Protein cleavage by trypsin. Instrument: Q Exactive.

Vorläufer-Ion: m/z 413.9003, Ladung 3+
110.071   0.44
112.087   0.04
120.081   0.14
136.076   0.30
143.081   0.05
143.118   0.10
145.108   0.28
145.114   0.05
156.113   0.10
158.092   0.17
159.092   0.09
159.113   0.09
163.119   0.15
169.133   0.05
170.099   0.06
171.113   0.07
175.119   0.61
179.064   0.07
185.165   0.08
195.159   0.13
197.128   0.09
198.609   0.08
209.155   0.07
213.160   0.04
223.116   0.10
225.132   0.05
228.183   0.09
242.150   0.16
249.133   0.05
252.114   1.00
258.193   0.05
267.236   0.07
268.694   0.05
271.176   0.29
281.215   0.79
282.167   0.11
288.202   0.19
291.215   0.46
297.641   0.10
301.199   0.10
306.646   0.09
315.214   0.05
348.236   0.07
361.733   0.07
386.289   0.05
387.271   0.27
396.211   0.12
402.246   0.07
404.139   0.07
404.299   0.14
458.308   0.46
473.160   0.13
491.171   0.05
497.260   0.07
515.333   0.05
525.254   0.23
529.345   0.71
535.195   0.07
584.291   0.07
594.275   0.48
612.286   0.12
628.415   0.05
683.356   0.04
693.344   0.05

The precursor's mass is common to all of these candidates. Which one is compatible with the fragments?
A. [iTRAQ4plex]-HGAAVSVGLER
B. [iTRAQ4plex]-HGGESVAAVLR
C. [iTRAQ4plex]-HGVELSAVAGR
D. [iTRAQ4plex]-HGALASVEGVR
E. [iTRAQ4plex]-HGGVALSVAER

Best fit: B
Ion types: b and y; matched: 3 for A, 13 for B, 4 for C, 3 for D and 5 for E.

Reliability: almost certain, 99%
Identified fragments:
110.071: imm H
112.087: imm R-NH3
143.081: AA internal
143.118: VA-CO internal
145.108: whole tag
158.092: y1-NH3
170.099: b2^2
171.113: VA internal
175.119: y1
185.165: VL-CO internal
198.609: b3^2
213.160: VL internal
242.150: VAA internal
271.176: y2-NH3
282.167: b1
288.202: y2
297.641: b5-H2O^2
306.646: b5^2
387.271: y3
396.211: b3
458.308: y4
497.260: a4
525.254: b4
529.345: y5
584.291: a5
594.275: b5-H2O
612.286: b5
628.415: y6
693.344: b6-H2O